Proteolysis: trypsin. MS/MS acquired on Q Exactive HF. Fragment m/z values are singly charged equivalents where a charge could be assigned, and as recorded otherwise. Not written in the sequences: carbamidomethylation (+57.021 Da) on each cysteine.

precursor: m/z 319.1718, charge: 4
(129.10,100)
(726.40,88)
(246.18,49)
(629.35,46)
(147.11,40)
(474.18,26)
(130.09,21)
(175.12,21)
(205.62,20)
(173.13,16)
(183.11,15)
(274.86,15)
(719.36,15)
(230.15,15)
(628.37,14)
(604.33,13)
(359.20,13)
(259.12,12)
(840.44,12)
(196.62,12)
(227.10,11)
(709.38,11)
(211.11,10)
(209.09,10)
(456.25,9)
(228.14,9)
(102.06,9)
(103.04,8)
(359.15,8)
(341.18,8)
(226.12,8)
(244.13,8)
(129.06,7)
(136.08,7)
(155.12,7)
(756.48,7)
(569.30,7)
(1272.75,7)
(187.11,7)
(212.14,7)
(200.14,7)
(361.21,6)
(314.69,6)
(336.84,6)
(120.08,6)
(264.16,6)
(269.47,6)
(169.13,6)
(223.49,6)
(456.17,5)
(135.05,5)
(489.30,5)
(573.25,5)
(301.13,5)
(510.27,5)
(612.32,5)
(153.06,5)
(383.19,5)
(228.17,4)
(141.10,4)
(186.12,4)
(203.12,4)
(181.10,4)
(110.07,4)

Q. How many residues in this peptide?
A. 11 amino acid residues.

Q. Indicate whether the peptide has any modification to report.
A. No modification to report.

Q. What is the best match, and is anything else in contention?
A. TKEPVDDKDVK 99%

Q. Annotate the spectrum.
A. imm E = 102.06, y1-H2O = 129.10, y1-NH3 = 130.09, y1 = 147.11, b2-H2O = 212.14, y2-H2O = 228.17, b2 = 230.15, y2 = 246.18, b3-H2O = 341.18, y3 = 361.21, b4 = 456.25, internal DDKD = 474.18, y4 = 489.30, y5 = 604.33, y6 = 719.36

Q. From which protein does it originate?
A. Fatty acid synthase subunit alpha (FAS2, P19097, Saccharomyces cerevisiae), residues 1080 to 1090.

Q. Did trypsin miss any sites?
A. 2, on the C-terminal side of K2 and K8.